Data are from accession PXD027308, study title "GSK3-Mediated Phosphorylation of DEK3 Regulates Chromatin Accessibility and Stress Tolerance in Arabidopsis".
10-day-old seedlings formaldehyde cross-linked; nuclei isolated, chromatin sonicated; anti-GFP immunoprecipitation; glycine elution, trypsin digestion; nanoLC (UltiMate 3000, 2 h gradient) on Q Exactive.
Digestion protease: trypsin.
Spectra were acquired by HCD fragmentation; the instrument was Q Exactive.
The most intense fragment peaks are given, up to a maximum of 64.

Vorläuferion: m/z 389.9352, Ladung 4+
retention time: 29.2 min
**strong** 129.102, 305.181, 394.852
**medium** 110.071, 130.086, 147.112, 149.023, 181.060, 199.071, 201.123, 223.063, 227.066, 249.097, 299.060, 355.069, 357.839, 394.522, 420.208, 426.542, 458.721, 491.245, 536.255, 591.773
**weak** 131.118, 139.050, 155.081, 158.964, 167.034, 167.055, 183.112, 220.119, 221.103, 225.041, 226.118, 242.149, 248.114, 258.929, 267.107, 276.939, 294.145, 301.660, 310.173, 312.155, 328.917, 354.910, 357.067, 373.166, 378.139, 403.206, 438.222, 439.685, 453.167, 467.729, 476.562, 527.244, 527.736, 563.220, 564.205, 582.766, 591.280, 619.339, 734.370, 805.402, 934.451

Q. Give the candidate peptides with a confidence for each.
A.
* EDIQHEADKAN[Deamidated]GTK [very strong]

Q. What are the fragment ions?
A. 147.112 -> y1, 305.181 -> y3, 420.208 -> y4, 491.245 -> y5, 619.339 -> y6, 310.173 -> y6²⁺, 734.370 -> y7, 805.402 -> y8, 403.206 -> y8²⁺, 934.451 -> y9, 467.729 -> y9²⁺, 312.155 -> y9³⁺, 536.255 -> y10²⁺, 357.839 -> y10³⁺, 438.222 -> y12³⁺, 328.917 -> y12⁴⁺, 476.562 -> y13³⁺, 129.102 -> y1-H2O, 130.086 -> y1-NH3, 301.660 -> y6-NH3²⁺, 458.721 -> y9-H2O²⁺, 591.280 -> y11-H2O²⁺, 591.773 -> y11-NH3²⁺, 227.066 -> b2-H2O, 110.071 -> imm H